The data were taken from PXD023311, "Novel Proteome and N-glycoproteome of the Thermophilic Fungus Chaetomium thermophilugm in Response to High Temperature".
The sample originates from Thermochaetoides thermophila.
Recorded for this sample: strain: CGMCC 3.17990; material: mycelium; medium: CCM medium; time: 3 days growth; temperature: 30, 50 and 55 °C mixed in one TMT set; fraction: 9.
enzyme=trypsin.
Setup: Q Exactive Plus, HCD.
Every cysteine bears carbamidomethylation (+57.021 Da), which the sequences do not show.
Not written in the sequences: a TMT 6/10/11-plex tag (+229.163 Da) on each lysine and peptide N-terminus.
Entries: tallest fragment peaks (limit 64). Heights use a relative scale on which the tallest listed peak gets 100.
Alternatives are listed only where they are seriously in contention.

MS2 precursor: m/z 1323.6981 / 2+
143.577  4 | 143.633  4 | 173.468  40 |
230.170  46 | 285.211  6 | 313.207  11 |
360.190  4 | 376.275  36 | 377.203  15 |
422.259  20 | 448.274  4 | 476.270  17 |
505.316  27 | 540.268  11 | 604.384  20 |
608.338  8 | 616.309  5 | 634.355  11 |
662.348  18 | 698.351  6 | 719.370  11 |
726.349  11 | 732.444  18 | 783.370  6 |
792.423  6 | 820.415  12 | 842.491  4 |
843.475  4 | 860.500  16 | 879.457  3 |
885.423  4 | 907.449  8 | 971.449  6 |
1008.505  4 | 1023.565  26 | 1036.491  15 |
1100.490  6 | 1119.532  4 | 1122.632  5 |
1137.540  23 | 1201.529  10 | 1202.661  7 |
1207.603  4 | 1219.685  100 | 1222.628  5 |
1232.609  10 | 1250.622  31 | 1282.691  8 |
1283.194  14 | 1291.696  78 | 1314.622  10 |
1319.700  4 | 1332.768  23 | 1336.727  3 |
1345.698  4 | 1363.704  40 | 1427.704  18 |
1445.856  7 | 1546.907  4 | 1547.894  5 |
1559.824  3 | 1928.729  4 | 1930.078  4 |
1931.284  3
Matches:
- M[Oxidation]YWGTSETLLPVYQQVEK: firm
Mods: oxidation on M1 | Precursor mass error: -0.0 ppm | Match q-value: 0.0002 | Protein: ATP citrate synthase (CTHT_0015950, G0S246) | Precursor neutral mass: 2645.382 Da | Stretches of unproven order: T5-S6
Identified fragments:
143.577  4 (unassigned) | 143.633  4 (unassigned) | 173.468  40 (unassigned) |
230.170  46 (cleaved tag) | 285.211  6 (unassigned) | 313.207  11 (unassigned) |
360.190  4 (int. PVY) | 376.275  36 (y1) | 377.203  15 (b1) |
422.259  20 (unassigned) | 448.274  4 (unassigned) | 476.270  17 (b2-CH4SO) |
505.316  27 (y2) | 540.268  11 (b2) | 604.384  20 (y3) |
608.338  8 (unassigned) | 616.309  5 (int. PVYQQ) | 634.355  11 (unassigned) |
662.348  18 (b3-CH4SO) | 698.351  6 (a3) | 719.370  11 (b4-CH4SO) |
726.349  11 (b3) | 732.444  18 (y4) | 783.370  6 (b4) |
792.423  6 (unassigned) | 820.415  12 (b5-CH4SO) | 842.491  4 (y5-H2O) |
843.475  4 (y5-NH3) | 860.500  16 (y5) | 879.457  3 (unassigned) |
885.423  4 (unassigned) | 907.449  8 (b6-CH4SO) | 971.449  6 (b6) |
1008.505  4 (unassigned) | 1023.565  26 (y6) | 1036.491  15 (b7-CH4SO) |
1100.490  6 (b7) | 1119.532  4 (unassigned) | 1122.632  5 (y7) |
1137.540  23 (b8-CH4SO) | 1201.529  10 (b8) | 1202.661  7 (y8-NH3) |
1207.603  4 (unassigned) | 1219.685  100 (y8) | 1222.628  5 (unassigned) |
1232.609  10 (unassigned) | 1250.622  31 (b9-CH4SO) | 1282.691  8 (unassigned) |
1283.194  14 (unassigned) | 1291.696  78 (p-CH4SO(2+)) | 1314.622  10 (b9) |
1319.700  4 (unassigned) | 1332.768  23 (y9) | 1336.727  3 (unassigned) |
1345.698  4 (unassigned) | 1363.704  40 (b10-CH4SO) | 1427.704  18 (b10) |
1445.856  7 (y10) | 1546.907  4 (y11) | 1547.894  5 (unassigned) |
1559.824  3 (b12-CH4SO) | 1928.729  4 (unassigned) | 1930.078  4 (unassigned) |
1931.284  3 (unassigned)